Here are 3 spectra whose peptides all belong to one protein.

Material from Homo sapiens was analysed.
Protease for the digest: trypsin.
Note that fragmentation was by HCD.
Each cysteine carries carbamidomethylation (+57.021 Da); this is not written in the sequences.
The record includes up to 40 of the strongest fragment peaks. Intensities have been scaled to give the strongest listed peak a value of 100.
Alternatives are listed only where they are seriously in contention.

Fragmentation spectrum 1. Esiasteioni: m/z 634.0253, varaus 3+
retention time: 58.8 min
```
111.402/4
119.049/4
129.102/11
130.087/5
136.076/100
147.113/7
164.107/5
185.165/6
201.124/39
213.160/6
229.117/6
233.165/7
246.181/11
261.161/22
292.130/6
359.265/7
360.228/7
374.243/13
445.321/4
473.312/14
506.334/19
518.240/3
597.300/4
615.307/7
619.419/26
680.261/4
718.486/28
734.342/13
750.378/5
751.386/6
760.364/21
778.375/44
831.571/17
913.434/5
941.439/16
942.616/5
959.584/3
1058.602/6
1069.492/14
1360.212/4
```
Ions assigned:
- 147.113: y1 +K
- 246.181: y2 +V
- 359.265: y3 +L
- 506.334: y4 +F
- 619.419: y5 +L
- 718.486: y6 +V
- 831.571: y7 +L
- 615.307: b5
- 778.375: b6 +Y
- 941.439: b7 +Y
- 1069.492: b8 +Q
- 129.102: y1-H2O
- 130.087: y1-NH3
- 597.300: b5-H2O
- 760.364: b6-H2O
- 750.378: a6
- 185.165: int(LV-CO)
- 213.160: int(LV)
- 233.165: int(LF-CO)
- 261.161: int(LF)
- 292.130: int(YQ)
- 360.228: int(VLF)
- 374.243: int(LFL)
- 473.312: int(LVLF)
- 136.076: immonium Y
Best match: EIRDTYYQLVLFLVK
P(correct): 99%
Other candidates: -

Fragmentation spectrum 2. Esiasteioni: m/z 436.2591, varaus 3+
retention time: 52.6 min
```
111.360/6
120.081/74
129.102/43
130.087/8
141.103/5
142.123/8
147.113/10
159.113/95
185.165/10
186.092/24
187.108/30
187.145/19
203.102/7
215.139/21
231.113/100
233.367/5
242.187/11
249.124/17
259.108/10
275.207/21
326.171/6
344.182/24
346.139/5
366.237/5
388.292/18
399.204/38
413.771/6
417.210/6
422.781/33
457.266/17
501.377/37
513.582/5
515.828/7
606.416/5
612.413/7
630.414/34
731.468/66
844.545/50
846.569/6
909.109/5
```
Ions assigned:
- 147.113: y1 +K
- 275.207: y2 +K
- 388.292: y3 +L
- 501.377: y4 +L
- 630.414: y5 +E
- 731.468: y6 +T
- 366.237: y6²⁺
- 844.545: y7 +L
- 422.781: y7²⁺
- 515.828: y9²⁺ +SV
- 129.102: y1-H2O
- 130.087: y1-NH3
- 612.413: y5-H2O
- 413.771: y7-H2O²⁺
- 259.108: b2-H2O
- 346.139: b3-H2O
- 249.124: a2
- 159.113: int(SV-CO)
- 187.108: int(SV)
- 187.145: int(LT-CO)
- 215.139: int(LT)
- 242.187: int(LK)
- 326.171: int(LTE-H2O)
- 344.182: int(LTE)
- 457.266: int(LTEL)
- 120.081: immonium F
Best match: EFSVLTELLKK
P(correct): 99%
Other candidates: -

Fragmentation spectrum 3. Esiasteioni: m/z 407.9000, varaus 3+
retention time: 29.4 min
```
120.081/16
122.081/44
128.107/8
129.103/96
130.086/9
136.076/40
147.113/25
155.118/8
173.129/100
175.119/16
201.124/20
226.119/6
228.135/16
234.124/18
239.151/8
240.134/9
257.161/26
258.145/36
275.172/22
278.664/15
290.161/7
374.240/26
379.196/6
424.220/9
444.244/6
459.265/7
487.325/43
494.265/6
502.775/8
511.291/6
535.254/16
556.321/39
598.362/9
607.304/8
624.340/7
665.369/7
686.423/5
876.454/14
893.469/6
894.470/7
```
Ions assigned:
- 147.113: y1 +K
- 275.172: y2 +Q
- 374.240: y3 +V
- 487.325: y4 +L
- 893.469: y7 +DYQ
- 511.291: y8²⁺ +K
- 201.124: b2 +TV
- 444.244: b4 +KD
- 607.304: b5 +Y
- 129.103: y1-H2O
- 130.086: y1-NH3
- 257.161: y2-H2O
- 258.145: y2-NH3
- 598.362: y5-NH3
- 876.454: y7-NH3
- 502.775: y8-NH3²⁺
- 173.129: a2
- 228.135: int(VQ)
- 535.254: int(KDYQ)
- 136.076: immonium Y
Best match: TVKDYQLVQK
P(correct): 99%
Other candidates: -

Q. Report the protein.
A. Zinc finger ZZ-type and EF-hand domain-containing protein 1 (ZZEF1, O43149).